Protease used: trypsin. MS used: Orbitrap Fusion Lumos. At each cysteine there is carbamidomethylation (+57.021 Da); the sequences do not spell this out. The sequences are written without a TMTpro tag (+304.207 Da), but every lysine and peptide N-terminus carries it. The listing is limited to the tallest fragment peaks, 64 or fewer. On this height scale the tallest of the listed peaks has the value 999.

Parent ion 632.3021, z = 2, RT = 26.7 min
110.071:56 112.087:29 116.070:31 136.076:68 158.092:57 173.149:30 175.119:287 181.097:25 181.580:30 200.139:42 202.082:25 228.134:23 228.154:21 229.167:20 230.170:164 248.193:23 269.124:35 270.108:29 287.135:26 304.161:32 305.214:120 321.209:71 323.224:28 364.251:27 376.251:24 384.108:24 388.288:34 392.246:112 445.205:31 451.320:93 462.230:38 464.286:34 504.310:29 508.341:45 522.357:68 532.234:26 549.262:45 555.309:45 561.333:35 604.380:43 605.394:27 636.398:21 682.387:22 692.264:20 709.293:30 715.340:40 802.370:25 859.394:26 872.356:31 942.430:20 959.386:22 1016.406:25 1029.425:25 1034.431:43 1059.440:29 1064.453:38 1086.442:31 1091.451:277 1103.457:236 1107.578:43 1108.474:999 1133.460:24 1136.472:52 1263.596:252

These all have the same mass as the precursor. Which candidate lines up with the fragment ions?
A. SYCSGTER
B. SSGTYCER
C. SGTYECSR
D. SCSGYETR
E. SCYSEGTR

Result: A, SYCSGTER.

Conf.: confident
Peaks accounted for:
R-NH3 immonium	112.087
Y immonium	136.076
y1-NH3	158.092
y1	175.119
y2-NH3	287.135
y2	304.161
cleaved tag	305.214
a1	364.251
b1	392.246
y4-NH3	445.205
y4	462.230
y5-NH3	532.234
y5	549.262
b2	555.309
y6-NH3	692.264
y6	709.293
b3	715.340
b4	802.370
b5	859.394
y7	872.356
b6-H2O	942.430
parent	1263.596